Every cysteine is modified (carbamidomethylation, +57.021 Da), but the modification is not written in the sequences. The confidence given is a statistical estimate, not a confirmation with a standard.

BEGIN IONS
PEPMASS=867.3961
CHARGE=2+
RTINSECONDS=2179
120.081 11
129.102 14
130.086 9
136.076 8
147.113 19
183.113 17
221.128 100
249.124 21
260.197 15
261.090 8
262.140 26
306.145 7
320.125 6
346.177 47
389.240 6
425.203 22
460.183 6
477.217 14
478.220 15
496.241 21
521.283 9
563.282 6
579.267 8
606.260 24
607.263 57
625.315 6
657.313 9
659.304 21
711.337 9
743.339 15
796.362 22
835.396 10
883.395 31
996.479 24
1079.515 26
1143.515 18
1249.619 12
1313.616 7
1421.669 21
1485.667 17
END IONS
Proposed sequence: TFGDGLM(+15.99)LSHYAYDK
Certainty: 99%
Modified residues: oxidation on M7
Theoretical neutral mass: 1732.7767 Da
Bonds covered: 12 of 14
Observed mass: 1732.778 Da
Cleavage: one end was not made by the enzyme
Order not fixed by the main ion series: T1-F2, G5-L6
Identified fragments:
mz,ion
147.11,y1
262.14,y2
425.20,y3
496.24,y4
659.30,y5
796.36,y6
883.40,y7
996.48,y8
1143.52,y9
1313.62,y11
657.31,y11 2+
1485.67,y13
743.34,y13 2+
249.12,b2
306.15,b3
129.10,y1-H2O
130.09,y1-NH3
1079.52,y9-CH4SO
1249.62,y11-CH4SO
625.32,y11-CH4SO 2+
1421.67,y13-CH4SO
711.34,y13-CH4SO 2+
460.18,b5-H2O
221.13,a2
835.40,precursor-CH4SO 2+
320.13,internal FGD
120.08,imm(F)
136.08,imm(Y)

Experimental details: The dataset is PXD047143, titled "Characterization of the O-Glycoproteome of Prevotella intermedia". Origin (species): Prevotella intermedia ATCC 25611 = DSM 20706. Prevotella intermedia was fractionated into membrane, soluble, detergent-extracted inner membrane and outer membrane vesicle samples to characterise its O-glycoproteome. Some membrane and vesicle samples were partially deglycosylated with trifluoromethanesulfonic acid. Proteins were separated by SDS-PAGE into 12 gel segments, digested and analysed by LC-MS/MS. The proteins were cleaved with trypsin. The mass spectrometer used for acquisition was Orbitrap Fusion Lumos.